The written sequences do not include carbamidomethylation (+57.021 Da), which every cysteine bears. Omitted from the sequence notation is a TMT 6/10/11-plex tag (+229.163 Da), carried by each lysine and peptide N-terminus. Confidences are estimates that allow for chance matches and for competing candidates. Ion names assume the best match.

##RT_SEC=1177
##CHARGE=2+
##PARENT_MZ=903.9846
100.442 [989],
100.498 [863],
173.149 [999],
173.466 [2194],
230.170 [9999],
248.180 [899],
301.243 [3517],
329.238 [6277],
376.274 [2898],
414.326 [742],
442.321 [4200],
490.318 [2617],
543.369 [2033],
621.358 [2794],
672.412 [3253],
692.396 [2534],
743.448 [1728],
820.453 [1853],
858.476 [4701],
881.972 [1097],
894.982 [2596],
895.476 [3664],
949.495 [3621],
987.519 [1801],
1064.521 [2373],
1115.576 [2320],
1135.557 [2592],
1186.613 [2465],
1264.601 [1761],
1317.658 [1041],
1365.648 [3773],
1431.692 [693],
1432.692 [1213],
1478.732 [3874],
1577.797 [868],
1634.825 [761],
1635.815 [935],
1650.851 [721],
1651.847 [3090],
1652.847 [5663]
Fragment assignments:
230.170 intact tag
301.243 a1
329.238 b1
376.274 y1
414.326 a2
442.321 b2
490.318 y2
543.369 b3
621.358 y3
672.412 b4
692.396 y4
743.448 b5
820.453 y5
858.476 b6
894.982 parent-H2O++
895.476 parent-NH3++
949.495 y6
987.519 b7
1064.521 y7
1115.576 b8
1135.557 y8
1186.613 b9
1264.601 y9
1317.658 b10
1365.648 y10
1431.692 b11
1478.732 y11
Putative IDs:
* VITEADEQAMNK | near certain
Chemical formula: C71[13C]8H133N17[15N]2O26S
Calculated monoisotopic mass: 1805.9599 Da
Share of listed intensity explained: 80%
Bonds covered: 11 of 11
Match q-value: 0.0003
Source protein: Elongation factor 3 (CTHT_0030910, G0S468)
Protein positions: 794-805

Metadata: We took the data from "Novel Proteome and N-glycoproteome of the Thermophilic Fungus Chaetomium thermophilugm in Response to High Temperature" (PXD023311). Sample: Thermochaetoides thermophila. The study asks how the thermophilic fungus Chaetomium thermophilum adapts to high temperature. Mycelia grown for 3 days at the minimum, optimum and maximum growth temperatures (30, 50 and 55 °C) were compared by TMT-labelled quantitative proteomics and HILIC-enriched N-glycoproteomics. Sample details: strain: CGMCC 3.17990; material: mycelium; medium: CCM medium; time: 3 days growth; temperature: 30, 50 and 55 °C mixed in one TMT set; fraction: 6. Protein digestion was performed with trypsin. The spectra come from Q Exactive Plus, and fragmentation was by HCD.